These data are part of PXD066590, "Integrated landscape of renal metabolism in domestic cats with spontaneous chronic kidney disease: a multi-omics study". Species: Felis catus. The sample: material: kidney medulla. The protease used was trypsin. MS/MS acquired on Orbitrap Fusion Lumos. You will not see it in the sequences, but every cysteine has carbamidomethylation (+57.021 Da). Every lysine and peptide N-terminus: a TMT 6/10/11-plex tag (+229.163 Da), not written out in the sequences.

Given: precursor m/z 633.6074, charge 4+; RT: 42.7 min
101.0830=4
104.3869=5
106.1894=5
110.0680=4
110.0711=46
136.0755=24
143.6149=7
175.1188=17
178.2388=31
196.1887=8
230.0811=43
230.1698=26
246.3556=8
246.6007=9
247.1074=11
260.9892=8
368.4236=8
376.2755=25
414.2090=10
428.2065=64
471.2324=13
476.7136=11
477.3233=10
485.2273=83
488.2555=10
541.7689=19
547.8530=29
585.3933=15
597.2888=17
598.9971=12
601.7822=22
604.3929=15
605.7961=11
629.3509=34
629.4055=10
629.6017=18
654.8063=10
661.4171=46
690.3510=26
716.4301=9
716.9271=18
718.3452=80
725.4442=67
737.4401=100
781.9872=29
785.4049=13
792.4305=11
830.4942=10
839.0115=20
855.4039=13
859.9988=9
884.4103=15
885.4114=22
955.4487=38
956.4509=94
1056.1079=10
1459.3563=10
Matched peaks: 376.2755 -> y1, 477.3233 -> y2, 737.4401 -> y4, 547.8530 -> y5^2, 604.3929 -> y6^2, 661.4171 -> y7^2, 725.4442 -> y8^2, 781.9872 -> y9^2, 839.0115 -> y10^2, 488.2555 -> b2, 718.3452 -> b4, 855.4039 -> b5, 428.2065 -> b5^2, 485.2273 -> b6^2, 541.7689 -> b7^2, 605.7961 -> b8^2, 598.9971 -> b11^3, 716.9271 -> y8-17^2, 830.4942 -> y10-17^2, 476.7136 -> b6-17^2, 597.2888 -> b8-17^2, 690.3510 -> a4, 629.3509 -> precursor-17^4, 585.3933 -> internal NLK, 110.0711 -> H immonium, 136.0755 -> Y immonium, 230.1698 -> whole tag, 629.6017 -> precursor-17^4 13C
Best match: EETEHNLQNLKPYTK (0.99)
Monoisotopic mass: 2530.4000 Da
Precursor error: +0.2 ppm
Explained intensity: 65%
Residues the ladder does not order: E1-E2, T3-E4, P12-Y13